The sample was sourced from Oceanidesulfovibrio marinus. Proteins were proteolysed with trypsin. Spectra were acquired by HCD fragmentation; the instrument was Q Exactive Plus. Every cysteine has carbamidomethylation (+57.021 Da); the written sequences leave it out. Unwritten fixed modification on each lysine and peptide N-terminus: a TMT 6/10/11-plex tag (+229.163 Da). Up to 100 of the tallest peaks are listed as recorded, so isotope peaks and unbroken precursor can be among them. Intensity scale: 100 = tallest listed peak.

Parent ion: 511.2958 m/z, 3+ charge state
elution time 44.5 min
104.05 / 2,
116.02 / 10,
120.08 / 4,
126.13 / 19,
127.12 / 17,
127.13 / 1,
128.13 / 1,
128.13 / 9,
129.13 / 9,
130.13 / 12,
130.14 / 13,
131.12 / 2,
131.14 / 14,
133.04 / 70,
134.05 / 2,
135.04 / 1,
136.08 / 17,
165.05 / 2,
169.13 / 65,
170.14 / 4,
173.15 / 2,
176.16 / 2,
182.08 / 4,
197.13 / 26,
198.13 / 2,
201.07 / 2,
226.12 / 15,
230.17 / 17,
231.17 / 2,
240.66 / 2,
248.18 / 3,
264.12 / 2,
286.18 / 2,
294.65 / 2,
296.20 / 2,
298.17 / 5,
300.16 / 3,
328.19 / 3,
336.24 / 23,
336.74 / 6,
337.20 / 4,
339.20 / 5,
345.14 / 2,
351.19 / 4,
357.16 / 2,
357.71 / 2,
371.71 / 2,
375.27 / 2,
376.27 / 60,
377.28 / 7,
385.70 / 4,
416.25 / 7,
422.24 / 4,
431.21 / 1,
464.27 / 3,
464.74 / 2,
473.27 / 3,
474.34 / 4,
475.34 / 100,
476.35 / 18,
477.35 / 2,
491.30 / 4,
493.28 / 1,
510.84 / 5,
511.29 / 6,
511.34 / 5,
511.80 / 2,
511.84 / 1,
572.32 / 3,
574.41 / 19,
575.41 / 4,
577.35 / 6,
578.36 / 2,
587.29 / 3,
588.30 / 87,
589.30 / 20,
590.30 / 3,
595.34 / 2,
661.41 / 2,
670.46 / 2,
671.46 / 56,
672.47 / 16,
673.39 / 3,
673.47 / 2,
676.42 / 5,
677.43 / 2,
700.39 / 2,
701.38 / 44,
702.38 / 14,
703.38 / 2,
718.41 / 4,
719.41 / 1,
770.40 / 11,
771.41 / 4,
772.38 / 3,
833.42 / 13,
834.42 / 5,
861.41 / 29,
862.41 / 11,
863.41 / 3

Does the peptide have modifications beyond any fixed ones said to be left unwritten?
None to report.

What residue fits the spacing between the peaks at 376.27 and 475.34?
Taking the difference yields 99.07, in agreement with valine (V), residue mass 99.07.

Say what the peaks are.
* 126.13 = tag reporter
* 127.12 = tag reporter
* 127.13 = tag reporter
* 128.13 = tag reporter
* 128.13 = tag reporter
* 129.13 = tag reporter
* 130.13 = tag reporter
* 130.14 = tag reporter
* 131.14 = tag reporter
* 133.04 = imm C(cam)
* 134.05 = imm C(cam) isotope
* 169.13 = int(PV-28)
* 170.14 = int(PV-28) isotope
* 197.13 = int(PV)
* 198.13 = int(PV) isotope
* 230.17 = tag ion
* 231.17 = tag ion isotope
* 296.20 = int(PVV)
* 336.24 = y4(2+)
* 336.74 = y4(2+) isotope
* 357.16 = int(CPV)
* 376.27 = y1
* 377.28 = y1 isotope
* 416.25 = b1
* 473.27 = b2
* 475.34 = y2
* 476.35 = y2 isotope
* 477.35 = y2 2nd isotope
* 511.29 = prec(3+)
* 574.41 = y3
* 575.41 = y3 isotope
* 588.30 = b3
* 589.30 = b3 isotope
* 590.30 = b3 2nd isotope
* 671.46 = y4
* 672.47 = y4 isotope
* 673.39 = a4
* 673.47 = y4 2nd isotope
* 701.38 = b4
* 702.38 = b4 isotope
* 833.42 = a5
* 834.42 = a5 isotope
* 861.41 = b5
* 862.41 = b5 isotope
* 863.41 = b5 2nd isotope

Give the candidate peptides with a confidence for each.
- WGDLCPVVK [99%]

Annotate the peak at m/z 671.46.
m/z 671.46 is due to y4, that is, the last 4 residues (PVVK), charge 1+.

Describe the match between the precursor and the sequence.
Calculated m/z: 511.2951; error: +1.4 ppm.

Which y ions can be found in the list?
y1, y2, y3 and y4.

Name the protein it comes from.
Hydrogenase iron-sulfur subunit (E8L03_09640, A0ABX6NEY9), residues 31 to 39 (shared; other genes: 1).